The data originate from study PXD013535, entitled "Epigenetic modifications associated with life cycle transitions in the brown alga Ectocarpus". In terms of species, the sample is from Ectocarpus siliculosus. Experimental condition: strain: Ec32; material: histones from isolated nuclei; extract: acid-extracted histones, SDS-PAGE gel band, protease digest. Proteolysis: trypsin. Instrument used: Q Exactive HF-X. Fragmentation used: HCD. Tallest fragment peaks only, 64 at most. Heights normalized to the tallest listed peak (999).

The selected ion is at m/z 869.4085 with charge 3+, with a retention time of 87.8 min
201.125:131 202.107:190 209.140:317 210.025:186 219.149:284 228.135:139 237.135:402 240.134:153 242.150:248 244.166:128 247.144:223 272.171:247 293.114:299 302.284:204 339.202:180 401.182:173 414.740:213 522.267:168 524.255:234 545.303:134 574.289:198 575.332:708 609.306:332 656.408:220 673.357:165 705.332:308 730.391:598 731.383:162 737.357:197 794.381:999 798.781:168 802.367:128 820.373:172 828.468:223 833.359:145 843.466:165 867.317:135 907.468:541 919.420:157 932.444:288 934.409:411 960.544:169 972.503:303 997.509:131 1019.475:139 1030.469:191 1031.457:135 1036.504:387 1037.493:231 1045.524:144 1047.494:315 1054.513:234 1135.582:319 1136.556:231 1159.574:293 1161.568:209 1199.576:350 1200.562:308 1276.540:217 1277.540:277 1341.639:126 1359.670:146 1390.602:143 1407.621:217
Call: FVAC(+57.02)GGLDNLC(+57.02)SIYELGQSTVM(+15.99)R
Match confidence: 99%
Lower-ranked matches: none in contention
Formula: C110H176N30O37S3 | Precursor mass error: +2.4 ppm | Explained intensity: 42% | Cleavages seen: 12 of 22 | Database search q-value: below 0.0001 | Protein match: Uncharacterized protein (Esi_0047_0112, D7G2C0) | Observed mass: 2605.204 Da | Stretches of unproven order: F1-V2, A3-L7, C11-I13, T20-R23
What each peak is: 219.149 (a2); 228.135 (internal GGL); 247.144 (b2); 522.267 (y4); 545.303 (y5-CH4SO); 609.306 (y5); 673.357 (y6-CH4SO); 705.332 (b7); 737.357 (y6); 794.381 (y7); 802.367 (b8-H2O); 820.373 (b8); 843.466 (y8-CH4SO); 907.468 (y8); 934.409 (b9); 1019.475 (y9-NH3); 1030.469 (b10-NH3); 1036.504 (y9); 1047.494 (b10); 1199.576 (y10); 1276.540 (b12-H2O); 1277.540 (b12-NH3); 1390.602 (b13-NH3); 1407.621 (b13)